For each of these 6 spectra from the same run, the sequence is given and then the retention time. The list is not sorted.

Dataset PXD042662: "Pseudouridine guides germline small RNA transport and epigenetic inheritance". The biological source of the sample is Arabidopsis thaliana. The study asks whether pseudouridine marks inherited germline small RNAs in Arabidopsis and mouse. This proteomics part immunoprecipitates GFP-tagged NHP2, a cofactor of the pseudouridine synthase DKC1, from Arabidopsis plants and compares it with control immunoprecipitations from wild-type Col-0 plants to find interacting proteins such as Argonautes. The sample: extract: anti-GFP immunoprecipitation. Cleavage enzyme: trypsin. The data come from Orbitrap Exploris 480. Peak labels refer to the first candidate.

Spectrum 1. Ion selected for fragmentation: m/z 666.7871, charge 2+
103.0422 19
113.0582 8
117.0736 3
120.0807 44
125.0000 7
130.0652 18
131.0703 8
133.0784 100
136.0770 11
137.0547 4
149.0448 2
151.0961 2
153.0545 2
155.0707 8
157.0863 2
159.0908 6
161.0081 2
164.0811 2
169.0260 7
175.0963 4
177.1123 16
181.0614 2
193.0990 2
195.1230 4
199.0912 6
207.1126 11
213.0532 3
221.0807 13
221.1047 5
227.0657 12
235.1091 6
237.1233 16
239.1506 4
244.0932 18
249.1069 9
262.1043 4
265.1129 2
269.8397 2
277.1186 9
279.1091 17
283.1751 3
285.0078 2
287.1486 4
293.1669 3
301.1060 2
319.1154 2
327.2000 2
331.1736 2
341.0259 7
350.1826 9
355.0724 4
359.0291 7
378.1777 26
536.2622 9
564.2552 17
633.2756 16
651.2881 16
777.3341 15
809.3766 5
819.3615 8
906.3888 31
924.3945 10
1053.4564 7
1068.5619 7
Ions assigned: y2 = 262.10; b1 = 164.08; b2 = 279.11; b3 = 378.18; b4 = 564.26; b5 = 651.29; b7 = 924.39; y2-H2O = 244.09; b5-H2O = 633.28; b6-H2O = 819.36; b7-H2O = 906.39; b8-H2O = 1053.46; a3 = 350.18; a4 = 536.26; imm(F) = 120.08; imm(W) = 159.09
Sequences that fit:
1. [+26.0157]-HDVWSWSFEN: fairly confident, 90%
RT: 83.9 min

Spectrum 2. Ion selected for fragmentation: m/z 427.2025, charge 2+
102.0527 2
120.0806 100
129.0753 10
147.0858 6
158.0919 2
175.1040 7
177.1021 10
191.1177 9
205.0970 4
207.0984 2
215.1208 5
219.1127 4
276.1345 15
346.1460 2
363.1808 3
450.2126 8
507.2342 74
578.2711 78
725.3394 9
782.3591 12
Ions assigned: y3 = 363.18; y4 = 450.21; y5 = 507.23; y6 = 578.27; y7 = 725.34; y8 = 782.36; b3 = 276.13; y1-NH3 = 158.09; GF-CO internal = 177.10; FA-CO internal = 191.12; GF internal = 205.10; FA internal = 219.11; imm(F) = 120.08
Sequences that fit:
1. AGFAGSMGR: confident, 99%
RT: 18.4 min

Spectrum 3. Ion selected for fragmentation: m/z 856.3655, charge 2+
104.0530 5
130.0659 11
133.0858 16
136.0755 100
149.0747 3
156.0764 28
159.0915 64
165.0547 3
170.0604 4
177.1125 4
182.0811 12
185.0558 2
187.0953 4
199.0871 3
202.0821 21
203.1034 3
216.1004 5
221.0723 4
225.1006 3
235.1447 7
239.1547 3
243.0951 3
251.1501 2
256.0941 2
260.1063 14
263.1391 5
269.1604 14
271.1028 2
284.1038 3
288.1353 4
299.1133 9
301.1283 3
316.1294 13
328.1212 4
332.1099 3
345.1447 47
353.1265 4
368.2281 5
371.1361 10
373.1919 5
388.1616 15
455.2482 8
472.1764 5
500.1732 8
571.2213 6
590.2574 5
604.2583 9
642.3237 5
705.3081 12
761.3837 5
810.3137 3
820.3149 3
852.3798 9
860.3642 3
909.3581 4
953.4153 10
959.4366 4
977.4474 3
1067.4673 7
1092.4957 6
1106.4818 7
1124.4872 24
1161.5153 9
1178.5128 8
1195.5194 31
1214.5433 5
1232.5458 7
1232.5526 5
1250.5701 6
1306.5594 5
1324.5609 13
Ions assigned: y1 = 156.08; y2 = 269.16; y3 = 368.23; y5 = 604.26; y6 = 705.31; y7 = 852.38; y8 = 953.42; y9 = 1067.47; y10 = 1124.49; y11 = 1195.52; y12 = 1324.56; b2 = 202.08; b3 = 388.16; b8 = 860.36; y2-H2O = 251.15; y10-H2O = 1106.48; y11-NH3 = 1178.51; y12-H2O = 1306.56; b2-NH3 = 185.06; b3-NH3 = 371.14; b4-NH3 = 500.17; b5-NH3 = 571.22; WE-CO internal = 288.14; NW internal = 301.13; WE internal = 316.13; imm(W) = 159.09
Sequences that fit:
1. SNWEAGNTFTC[+45.9877]SVLH: confident, 99%
RT: 67.7 min

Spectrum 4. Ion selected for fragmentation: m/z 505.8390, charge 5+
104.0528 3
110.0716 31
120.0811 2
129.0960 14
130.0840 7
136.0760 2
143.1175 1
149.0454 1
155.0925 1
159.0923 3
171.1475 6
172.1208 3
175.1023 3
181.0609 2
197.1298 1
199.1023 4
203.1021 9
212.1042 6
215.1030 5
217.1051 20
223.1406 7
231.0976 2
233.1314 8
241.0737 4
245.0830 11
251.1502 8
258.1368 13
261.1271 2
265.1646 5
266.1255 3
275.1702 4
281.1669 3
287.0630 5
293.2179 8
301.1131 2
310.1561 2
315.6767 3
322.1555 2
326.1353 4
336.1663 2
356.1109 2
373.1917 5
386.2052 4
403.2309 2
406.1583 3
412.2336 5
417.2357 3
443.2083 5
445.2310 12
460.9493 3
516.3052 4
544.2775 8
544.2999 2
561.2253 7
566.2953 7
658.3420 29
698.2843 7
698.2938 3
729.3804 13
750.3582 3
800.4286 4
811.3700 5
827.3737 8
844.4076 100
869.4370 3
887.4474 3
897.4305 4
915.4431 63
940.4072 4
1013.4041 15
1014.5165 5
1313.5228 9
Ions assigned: y2 = 275.17; y3 = 412.23; y4 = 561.23; y5 = 698.28; y6 = 811.37; y7 = 940.41; y10 = 1313.52; b2 = 251.15; b4 = 445.23; b5 = 544.30; b6 = 658.34; b7 = 729.38; b8 = 844.41; b9 = 915.44; b10 = 1014.52; y1-NH3 = 130.08; b8-NH3 = 827.37; b9-H2O = 897.43; a4 = 417.24; a5 = 516.31; a9 = 887.45; VD internal = 215.10; HQ internal = 266.13; HC[+45.9877] internal = 287.06; NAD internal = 301.11; imm(H) = 110.07
Sequences that fit:
1. HLGHVNADAVVVDEEELHC[+45.9877]HQK: confident, 99%
RT: 34.1 min

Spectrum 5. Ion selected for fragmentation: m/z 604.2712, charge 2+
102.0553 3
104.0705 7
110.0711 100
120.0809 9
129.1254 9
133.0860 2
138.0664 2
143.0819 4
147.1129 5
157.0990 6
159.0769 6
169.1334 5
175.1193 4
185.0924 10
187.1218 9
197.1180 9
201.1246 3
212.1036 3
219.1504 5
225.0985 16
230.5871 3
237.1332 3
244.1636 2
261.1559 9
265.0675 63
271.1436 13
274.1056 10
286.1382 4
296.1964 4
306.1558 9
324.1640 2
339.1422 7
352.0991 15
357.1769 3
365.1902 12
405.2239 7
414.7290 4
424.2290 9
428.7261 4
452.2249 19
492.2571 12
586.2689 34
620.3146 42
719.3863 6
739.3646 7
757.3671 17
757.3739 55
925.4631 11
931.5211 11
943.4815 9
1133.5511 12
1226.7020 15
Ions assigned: y2 = 265.07; y3 = 352.10; b2 = 225.10; b3 = 339.14; b4 = 452.22; b6 = 620.31; b7 = 757.37; b8²⁺ = 428.73; b9 = 943.48; b7-H2O = 739.36; b9-H2O = 925.46; a4 = 424.23; SP-CO internal = 157.10; SP internal = 185.09; HV internal = 237.13; PAH internal = 306.16; HVS internal = 324.16; PAHV internal = 405.22; PAHVS internal = 492.26; imm(H) = 110.07
Sequences that fit:
1. HSNIPAHVSPC[+45.9877]: confident, 99%
RT: 25.7 min

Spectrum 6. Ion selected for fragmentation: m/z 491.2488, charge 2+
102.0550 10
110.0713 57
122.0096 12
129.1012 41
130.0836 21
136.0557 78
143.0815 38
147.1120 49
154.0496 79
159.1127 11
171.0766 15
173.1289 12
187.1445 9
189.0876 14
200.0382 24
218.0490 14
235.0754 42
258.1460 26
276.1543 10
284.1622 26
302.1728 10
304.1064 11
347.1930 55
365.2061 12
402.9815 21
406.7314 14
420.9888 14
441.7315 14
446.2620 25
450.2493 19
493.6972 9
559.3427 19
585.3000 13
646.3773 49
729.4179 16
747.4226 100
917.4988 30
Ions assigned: y1 = 147.11; y2 = 276.15; y3 = 347.19; y4 = 446.26; y5 = 559.34; y6 = 646.38; y7 = 747.42; b2 = 235.08; y1-H2O = 129.10; y2-H2O = 258.15; y7-H2O = 729.42; y7-H2O²⁺ = 365.21; b2-CH4SO = 171.08; TSL-H2O internal = 284.16; TSL internal = 302.17; imm(E) = 102.06
Sequences that fit:
1. SM[+15.9949]TSLVAEK: confident, 99%
RT: 11.1 min